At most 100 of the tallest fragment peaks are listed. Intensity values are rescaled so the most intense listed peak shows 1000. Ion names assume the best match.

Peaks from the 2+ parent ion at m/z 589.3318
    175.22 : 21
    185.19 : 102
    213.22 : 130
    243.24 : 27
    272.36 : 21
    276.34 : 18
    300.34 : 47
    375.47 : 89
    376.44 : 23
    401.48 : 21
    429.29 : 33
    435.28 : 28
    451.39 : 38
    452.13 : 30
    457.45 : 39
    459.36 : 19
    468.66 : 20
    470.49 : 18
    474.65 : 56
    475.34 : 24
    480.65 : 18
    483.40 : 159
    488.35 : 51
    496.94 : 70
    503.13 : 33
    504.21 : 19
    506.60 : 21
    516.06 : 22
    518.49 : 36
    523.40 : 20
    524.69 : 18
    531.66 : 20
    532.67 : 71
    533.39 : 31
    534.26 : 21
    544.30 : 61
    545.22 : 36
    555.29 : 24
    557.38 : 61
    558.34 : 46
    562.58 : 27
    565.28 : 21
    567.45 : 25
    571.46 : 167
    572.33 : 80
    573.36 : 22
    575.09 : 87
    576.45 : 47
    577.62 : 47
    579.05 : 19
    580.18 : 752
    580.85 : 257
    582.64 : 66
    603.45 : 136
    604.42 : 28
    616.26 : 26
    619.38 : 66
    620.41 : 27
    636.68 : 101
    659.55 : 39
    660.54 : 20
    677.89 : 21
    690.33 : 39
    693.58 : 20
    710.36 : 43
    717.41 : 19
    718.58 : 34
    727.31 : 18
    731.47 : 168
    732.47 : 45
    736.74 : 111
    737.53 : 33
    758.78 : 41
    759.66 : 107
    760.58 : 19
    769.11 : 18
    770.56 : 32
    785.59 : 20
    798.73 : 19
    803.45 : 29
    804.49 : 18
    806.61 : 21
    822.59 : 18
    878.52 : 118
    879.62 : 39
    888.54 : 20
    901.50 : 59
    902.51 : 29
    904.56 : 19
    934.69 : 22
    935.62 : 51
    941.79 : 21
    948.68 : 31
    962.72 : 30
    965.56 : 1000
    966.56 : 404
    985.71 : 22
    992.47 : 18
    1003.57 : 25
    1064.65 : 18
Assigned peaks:
mz,ion
175.22,y1
375.47,y3
488.35,y4
603.45,y5
731.47,y6
878.52,y7
965.56,y8
483.40,y8++
213.22,b2
300.34,b3
690.33,b6
803.45,b7
904.56,b8
1003.57,b9
429.29,b4-H2O
557.38,b5-H2O
185.19,a2
580.18,precursor-H2O++
376.44,y3 isotope
604.42,y5 isotope
732.47,y6 isotope
804.49,b7 isotope
879.62,y7 isotope
966.56,y8 isotope
Peptide call: IVSFQDLTVR
Chance of being right: 0.99
Other candidates: none
Modifications: none | Calculated mass: 1176.6503 Da | Mass error: -1.0 ppm | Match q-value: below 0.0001 | Measured neutral mass: 1176.649 Da | Residues the ladder does not order: I1-V2

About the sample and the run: The study covers Bathymodiolus thermophilus and Bathymodiolus azoricus. Conditions of this sample: material: gill tissue. enzyme=trypsin. Fragment m/z values are accurate only to about 0.5.